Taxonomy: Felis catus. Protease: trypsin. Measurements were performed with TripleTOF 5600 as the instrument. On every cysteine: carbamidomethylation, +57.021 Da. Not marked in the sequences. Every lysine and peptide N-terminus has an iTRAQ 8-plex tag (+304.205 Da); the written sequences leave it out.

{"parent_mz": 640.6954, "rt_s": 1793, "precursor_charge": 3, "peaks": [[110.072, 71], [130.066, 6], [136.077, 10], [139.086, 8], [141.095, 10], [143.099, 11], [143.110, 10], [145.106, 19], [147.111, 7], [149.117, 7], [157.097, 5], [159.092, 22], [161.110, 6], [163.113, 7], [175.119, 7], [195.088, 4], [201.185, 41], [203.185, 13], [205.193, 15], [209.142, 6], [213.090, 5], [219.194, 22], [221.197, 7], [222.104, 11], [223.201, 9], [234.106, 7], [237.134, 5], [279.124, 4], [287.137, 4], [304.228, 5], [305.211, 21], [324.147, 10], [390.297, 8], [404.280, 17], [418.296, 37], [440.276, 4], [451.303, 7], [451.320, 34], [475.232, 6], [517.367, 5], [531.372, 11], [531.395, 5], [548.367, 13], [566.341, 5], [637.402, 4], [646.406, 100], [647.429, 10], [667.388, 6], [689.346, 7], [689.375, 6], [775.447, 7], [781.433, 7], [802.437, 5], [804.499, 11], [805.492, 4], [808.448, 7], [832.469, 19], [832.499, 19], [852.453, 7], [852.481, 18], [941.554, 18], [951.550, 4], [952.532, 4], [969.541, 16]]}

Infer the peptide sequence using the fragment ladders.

With m/z 640.6954 and charge 3+, the precursor has a neutral mass of 1919.064 Da.

The y-ion series, read from the C-terminus, with a start of 19.018 (water plus a proton):
y1 451.320: +432.302 = K(+304.21)
y2 566.341: +115.021 = D
y3 667.388: +101.047 = T
y4 781.433: +114.045 = N
y5 852.481: +71.048 = A
y6 951.550: +99.069 = V
Taking the last y ion from MH+ leaves 968.52 = residues left unassigned

b ions read from the N-terminal end; the starting point is a proton (1.007):
b1 418.296: +417.289 = L/I with the terminal +304.21
b2 531.372: +113.076 = L/I
b3 646.406: +115.034 = D
b4 832.499: +186.093 = W
b5 969.541: +137.042 = H

Calculated mass 1919.073 Da; matched peptide ILDWHVANTDK. Telling L from I takes more than these masses.

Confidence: 0.99
Ions assigned: 451.32 y1, 566.34 y2, 667.39 y3, 781.43 y4, 852.48 y5, 951.55 y6, 418.30 b1, 531.37 b2, 646.41 b3, 832.50 b4, 969.54 b5, 390.30 a1, 941.55 a5, 237.13 HV internal, 324.15 WH internal, 110.07 H immonium, 159.09 W immonium, 305.21 tag ion